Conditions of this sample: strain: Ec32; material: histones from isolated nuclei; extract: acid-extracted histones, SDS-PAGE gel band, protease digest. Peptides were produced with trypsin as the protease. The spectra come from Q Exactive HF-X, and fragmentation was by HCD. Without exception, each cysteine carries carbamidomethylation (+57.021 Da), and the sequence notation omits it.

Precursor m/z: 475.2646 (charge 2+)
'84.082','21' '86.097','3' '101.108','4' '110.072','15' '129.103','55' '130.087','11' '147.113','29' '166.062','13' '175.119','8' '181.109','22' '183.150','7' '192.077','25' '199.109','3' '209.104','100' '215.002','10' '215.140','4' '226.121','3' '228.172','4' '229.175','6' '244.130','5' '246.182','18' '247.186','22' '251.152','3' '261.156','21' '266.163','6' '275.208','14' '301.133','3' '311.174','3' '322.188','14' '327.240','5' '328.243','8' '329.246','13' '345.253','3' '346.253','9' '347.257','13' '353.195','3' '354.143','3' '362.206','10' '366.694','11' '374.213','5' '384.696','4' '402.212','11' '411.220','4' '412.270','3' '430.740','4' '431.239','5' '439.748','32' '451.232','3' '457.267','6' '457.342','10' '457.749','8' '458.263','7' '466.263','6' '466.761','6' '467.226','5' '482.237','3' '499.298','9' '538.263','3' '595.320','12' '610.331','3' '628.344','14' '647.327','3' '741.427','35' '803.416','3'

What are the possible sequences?
AHLESHKK
Confidence: firm

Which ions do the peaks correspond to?
- y1, 147.113
- y2, 275.208
- y3, 412.270
- y4, 499.298
- y5, 628.344
- y6, 741.427
- y7(2+), 439.748
- b2, 209.104
- b3, 322.188
- b4, 451.232
- b4(2+), 226.121
- b5, 538.263
- b7, 803.416
- b7(2+), 402.212
- y1-H2O, 129.103
- y1-NH3, 130.087
- y5-H2O, 610.331
- y7-H2O(2+), 430.740
- y7-NH3(2+), 431.239
- a2, 181.109
- precursor-H2O(2+), 466.263
- internal HL, 251.152
- internal HK, 266.163
- internal SHK, 353.195
- internal ESH, 354.143
- internal HLES, 467.226
- internal ESHK, 482.237
- immonium K-NH3, 84.082
- immonium L/I, 86.097
- immonium K, 101.108
- immonium H, 110.072
- precursor-H2O(2+) 13C, 466.761

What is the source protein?
Eukaryotic translation initiation factor 3 subunit A (EIF3a, D7FZL6), residues 715 to 722.